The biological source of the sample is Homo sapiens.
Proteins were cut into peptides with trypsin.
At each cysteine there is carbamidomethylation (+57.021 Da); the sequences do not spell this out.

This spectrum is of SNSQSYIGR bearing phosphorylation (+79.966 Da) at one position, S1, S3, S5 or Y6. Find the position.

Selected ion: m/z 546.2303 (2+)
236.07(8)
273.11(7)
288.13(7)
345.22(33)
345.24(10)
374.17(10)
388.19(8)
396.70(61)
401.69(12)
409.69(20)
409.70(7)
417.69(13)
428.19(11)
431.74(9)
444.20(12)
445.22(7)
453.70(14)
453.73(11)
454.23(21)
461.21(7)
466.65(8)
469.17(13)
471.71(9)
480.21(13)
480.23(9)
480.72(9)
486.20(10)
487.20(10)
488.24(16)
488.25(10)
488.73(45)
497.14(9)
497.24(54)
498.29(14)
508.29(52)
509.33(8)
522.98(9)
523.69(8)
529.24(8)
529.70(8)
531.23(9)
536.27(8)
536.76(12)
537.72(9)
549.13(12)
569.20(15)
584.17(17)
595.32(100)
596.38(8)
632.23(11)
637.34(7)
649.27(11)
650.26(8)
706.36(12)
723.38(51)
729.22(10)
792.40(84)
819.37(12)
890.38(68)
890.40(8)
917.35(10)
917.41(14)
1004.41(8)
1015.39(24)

Looking at y7 at 890.38 and y8 at 1004.41, the match is with S3, not with S1. ion(s): b4 at 497.14, y5 at 595.32 and y6 at 723.38 | fits: S3 | does not fit: S5. ion(s): y4 at 508.29, y5 at 595.32 and y6 at 723.38 | fits: S3 | does not fit: Y6. S3 is the modified position, so the peptide reads SNS[Phospho]QSYIGR.

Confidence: 99%
Fragment assignments: 345.22 -> y3; 508.29 -> y4; 595.32 -> y5; 723.38 -> y6; 890.38 -> y7; 1004.41 -> y8; 497.14 -> b4; 584.17 -> b5; 917.35 -> b8; 706.36 -> y6-NH3; 792.40 -> y7-H3PO4; 396.70 -> y7-H3PO4++; 453.73 -> y8-H3PO4++; 486.20 -> b5-H3PO4; 649.27 -> b6-H3PO4; 729.22 -> b6-H2O; 819.37 -> b8-H3PO4; 497.24 -> prec-H3PO4++; 537.72 -> prec-NH3++